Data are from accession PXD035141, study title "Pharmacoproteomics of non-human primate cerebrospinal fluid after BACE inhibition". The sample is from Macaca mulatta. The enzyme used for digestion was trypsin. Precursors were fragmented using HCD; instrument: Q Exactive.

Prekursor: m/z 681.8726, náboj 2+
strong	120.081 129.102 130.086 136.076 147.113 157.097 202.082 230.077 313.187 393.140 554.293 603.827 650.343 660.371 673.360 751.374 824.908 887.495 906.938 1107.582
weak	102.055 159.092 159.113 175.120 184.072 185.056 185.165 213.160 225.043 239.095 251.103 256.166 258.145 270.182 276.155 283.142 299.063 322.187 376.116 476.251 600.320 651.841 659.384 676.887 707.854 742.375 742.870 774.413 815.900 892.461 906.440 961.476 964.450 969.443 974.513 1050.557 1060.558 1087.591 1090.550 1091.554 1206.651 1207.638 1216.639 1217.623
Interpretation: (+43.01)-LVGYLDRNLEK [moderate]
Neutral mass: 1361.731 Da
Peak annotations:
147.113: y1
276.155: y2
659.384: y5
774.413: y6
887.495: y7
1050.557: y8
1107.582: y9
554.293: y9^2
1206.651: y10
603.827: y10^2
157.097: b1
256.166: b2
313.187: b3
476.251: b4
974.513: b8
1087.591: b9
1216.639: b10
130.086: y1-NH3
258.145: y2-H2O
1090.550: y9-NH3
129.102: a1
673.360: precursor-NH3^2
102.055: imm(E)
136.076: imm(Y)
1091.554: y9-NH3 iso1